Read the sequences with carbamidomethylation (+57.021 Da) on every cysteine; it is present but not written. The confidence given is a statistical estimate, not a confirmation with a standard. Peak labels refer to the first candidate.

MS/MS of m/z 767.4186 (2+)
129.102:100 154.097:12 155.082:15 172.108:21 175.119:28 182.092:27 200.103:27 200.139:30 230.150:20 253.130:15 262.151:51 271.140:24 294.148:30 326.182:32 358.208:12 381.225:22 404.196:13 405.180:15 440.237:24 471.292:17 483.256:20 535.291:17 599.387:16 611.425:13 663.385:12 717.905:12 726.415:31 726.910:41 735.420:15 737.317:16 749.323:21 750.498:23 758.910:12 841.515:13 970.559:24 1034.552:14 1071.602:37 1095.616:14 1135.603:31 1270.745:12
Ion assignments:
mz,ion
294.148,y2 +M(ox)K
535.291,y4 +LQ
663.385,y5 +K
1034.552,y8 +EIE
1135.603,y9 +T
200.103,b2 +QA
271.140,b3 +A
129.102,y1-18
230.150,y2-64
358.208,y3-64
404.196,y3-18
405.180,y3-17
471.292,y4-64
599.387,y5-64
841.515,y7-64
970.559,y8-64
1071.602,y9-64
1270.745,y11-64
182.092,b2-18
253.130,b3-18
381.225,b4-18
483.256,b5-17
172.108,a2
735.420,parent-64^2
758.910,parent-17^2
Top candidate: QAAKTEIEKLQM(ox)K
Confidence: 99%
Modifications: oxidation on M12 | From protein: Proteasome subunit alpha type-3 (PSMA3, P25788) | Observed mass: 1532.823 Da | Order not shown by the fragments: Q1-A2, E6-E8, L10-Q11, M12-K13

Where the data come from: The biological material was derived from Homo sapiens. Experimental condition: clinical group: histologically normal; time: fetal; material: ovary; extract: basic reversed-phase peptide fractionation; method: basic reversed-phase fractionation, LTQ Orbitrap Elite; fraction: 01. Enzyme used for proteolysis: trypsin. The peptide ions were fragmented by HCD.